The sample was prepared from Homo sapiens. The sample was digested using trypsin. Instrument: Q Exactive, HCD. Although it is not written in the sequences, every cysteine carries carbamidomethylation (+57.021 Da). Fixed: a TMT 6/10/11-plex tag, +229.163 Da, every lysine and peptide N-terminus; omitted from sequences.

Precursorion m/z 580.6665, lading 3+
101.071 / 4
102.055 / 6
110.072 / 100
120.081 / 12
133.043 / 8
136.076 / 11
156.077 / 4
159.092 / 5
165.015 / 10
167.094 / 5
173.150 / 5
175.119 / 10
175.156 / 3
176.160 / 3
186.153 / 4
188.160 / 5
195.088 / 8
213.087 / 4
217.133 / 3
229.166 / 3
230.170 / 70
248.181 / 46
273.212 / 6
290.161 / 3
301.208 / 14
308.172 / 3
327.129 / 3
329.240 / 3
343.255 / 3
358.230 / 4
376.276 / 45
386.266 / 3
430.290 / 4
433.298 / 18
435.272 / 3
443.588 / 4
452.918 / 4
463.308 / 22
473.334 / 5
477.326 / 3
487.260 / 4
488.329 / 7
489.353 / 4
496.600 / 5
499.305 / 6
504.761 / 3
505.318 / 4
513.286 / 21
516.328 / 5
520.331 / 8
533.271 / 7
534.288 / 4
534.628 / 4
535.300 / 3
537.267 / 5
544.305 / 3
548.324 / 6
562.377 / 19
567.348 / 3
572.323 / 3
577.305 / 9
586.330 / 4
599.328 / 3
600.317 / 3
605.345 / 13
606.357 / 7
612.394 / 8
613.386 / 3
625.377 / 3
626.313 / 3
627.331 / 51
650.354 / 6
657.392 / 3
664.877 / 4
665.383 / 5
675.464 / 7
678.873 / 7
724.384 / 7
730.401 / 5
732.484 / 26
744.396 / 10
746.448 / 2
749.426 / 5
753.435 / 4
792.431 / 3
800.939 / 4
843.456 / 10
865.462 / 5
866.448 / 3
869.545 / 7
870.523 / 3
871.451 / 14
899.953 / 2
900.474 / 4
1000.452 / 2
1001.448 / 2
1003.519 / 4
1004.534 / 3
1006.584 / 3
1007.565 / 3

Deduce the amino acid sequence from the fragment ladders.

The neutral mass calculated from the precursor m/z 580.6665 and charge 3+ is 1738.978 Da.

y series, C-terminal residue first, counted from water plus a proton (19.018):
y1 376.276: +357.258 = K(+229.16)
y2 463.308: +87.032 = S
y3 562.377: +99.069 = V
y4 675.464: +113.087 = L/I
y5 732.484: +57.020 = G
y6 869.545: +137.061 = H
From the end of the y ladder to the whole peptide (MH+): 870.44 = an unresolved gap

b ions, from the N-terminus, starting at a proton (1.007):
b1 301.208: +300.201 = A with the terminal +229.16
b3 513.286: +212.078 = a mass that would fit D + P
b4 627.331: +114.045 = N
b5 724.384: +97.053 = P
b6 871.451: +147.067 = F

Together the steps give A[gap 212.078]NPFHGLVSK, with each open stretch written as its mass. L = Leu or Ile.

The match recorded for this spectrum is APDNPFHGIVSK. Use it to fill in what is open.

212.078 = PD (calculated 212.080)
Peptide mass: 1738.977 Da (calculated).

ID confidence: 99%
Interpreted peaks: 110.072 is immonium H; 120.081 is immonium F; 167.094 is internal-HG-CO; 195.088 is internal-HG; 213.087 is internal-PD; 230.170 is tag ion; 273.212 is a1; 301.208 is b1; 308.172 is internal-HGI; 327.129 is internal-PDN; 358.230 is y5-NH3^2; 376.276 is y1; 435.272 is y6^2; 463.308 is y2; 504.761 is b7^2; 513.286 is b3; 533.271 is b8^2; 548.324 is y8-H2O^2; 562.377 is y3; 605.345 is y9-H2O^2; 627.331 is b4; 675.464 is y4; 724.384 is b5; 732.484 is y5; 843.456 is a6; 869.545 is y6; 871.451 is b6